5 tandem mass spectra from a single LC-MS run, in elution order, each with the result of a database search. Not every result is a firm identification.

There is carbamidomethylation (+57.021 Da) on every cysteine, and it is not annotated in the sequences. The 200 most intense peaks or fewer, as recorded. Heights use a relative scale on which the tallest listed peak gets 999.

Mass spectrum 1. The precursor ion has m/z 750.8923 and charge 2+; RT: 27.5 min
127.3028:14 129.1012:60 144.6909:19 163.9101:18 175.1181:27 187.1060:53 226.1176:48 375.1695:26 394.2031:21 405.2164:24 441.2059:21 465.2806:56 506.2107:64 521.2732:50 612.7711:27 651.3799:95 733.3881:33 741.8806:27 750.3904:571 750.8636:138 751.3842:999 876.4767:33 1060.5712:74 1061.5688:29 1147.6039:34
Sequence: AGPQSPSPGAPPAAKPA (prob. 90%)
Molecular formula: C66H105N19O21 | Monoisotopic mass: 1499.7732 Da | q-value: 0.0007 | Protein match: Tetraspanin-10 (TSPAN10, Q9H1Z9) | Protein's organism: Homo sapiens
Marked peaks: y2 187.1060; y7 651.3799; y10 876.4767; y12 1060.5712; y13 1147.6039; b3 226.1176; b5 441.2059; parent-H2O++ 741.8806; internal-PPAAK 465.2806; y12 13C 1061.5688

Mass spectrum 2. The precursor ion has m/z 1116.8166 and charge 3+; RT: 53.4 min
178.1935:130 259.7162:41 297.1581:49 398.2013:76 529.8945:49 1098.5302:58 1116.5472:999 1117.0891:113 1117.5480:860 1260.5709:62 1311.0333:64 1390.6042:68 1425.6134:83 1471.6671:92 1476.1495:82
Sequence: TPGAATASASGAAEDGACGCLPNPGTFEECHRK selected as M+1 (prob. 20%) / TPGAATASASGAAEDGACGCLPN[+0.9840]PGTFEECHRK (prob. 15%) / something unlisted (prob. 65%)
Marked peaks, taking the likeliest candidate: y10 1260.5709; y12 1471.6671; b5 398.2013; internal-PGAA 297.1581

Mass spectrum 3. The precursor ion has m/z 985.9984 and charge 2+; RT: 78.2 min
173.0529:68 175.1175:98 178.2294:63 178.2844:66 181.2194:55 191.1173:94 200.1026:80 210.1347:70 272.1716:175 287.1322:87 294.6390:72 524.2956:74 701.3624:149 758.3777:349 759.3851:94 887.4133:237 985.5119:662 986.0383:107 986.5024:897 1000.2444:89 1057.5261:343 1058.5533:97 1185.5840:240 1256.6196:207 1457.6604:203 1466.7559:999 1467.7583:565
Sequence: AFQGTPLAQAVEGPSENVR (prob. 90%)
Molecular formula: C85H135N25O29 | Monoisotopic mass: 1969.9858 Da | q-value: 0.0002 | Protein match: Cytochrome b-c1 complex subunit 1, mitochondrial (UQCRC1, P31930) | Protein's organism: Homo sapiens
Marked peaks: y1 175.1175; y6 701.3624; y7 758.3777; y8 887.4133; y10 1057.5261; y11 1185.5840; y12 1256.6196; y14 1466.7559; a2 191.1173; internal-AQ 200.1026; internal-QGT 287.1322; y7 13C 759.3851; y14 13C 1467.7583

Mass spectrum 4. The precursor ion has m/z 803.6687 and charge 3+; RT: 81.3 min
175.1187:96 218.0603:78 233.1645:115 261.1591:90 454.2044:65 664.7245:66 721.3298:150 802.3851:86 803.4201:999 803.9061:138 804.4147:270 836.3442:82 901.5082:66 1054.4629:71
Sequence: GCEPSCLTYGQTFADGTDLCR selected as M+1 (prob. 90%)
Molecular formula: C98H150N28O37S3 | Monoisotopic mass: 2406.9879 Da | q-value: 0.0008 | Protein match: Retbindin (RTBDN, Q9BSG5) | Protein's organism: Homo sapiens
Marked peaks: y1 175.1187; y6 721.3298; y7 836.3442; y8++ 454.2044; y9 1054.4629; b2 218.0603

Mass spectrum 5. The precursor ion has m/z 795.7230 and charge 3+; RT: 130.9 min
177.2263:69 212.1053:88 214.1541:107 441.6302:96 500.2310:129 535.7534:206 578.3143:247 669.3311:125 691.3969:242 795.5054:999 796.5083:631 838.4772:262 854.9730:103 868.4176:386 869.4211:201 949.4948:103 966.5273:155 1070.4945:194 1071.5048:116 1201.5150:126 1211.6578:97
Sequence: ESQPEMSPALHLMQNLDTKSK selected as M+1 (prob. 25%) / something unlisted (prob. 75%)
Marked peaks: y5 578.3143; y6 691.3969; b10 1070.4945; b10 13C 1071.5048

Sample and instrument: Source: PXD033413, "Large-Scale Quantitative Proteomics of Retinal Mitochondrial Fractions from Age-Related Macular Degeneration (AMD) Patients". The sample was sourced from Homo sapiens. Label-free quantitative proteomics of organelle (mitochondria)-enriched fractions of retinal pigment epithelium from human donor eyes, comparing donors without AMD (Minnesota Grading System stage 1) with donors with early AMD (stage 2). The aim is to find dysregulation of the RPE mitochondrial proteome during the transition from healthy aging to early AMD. Protein cleavage by trypsin. The mass spectrometer was Orbitrap Fusion Lumos.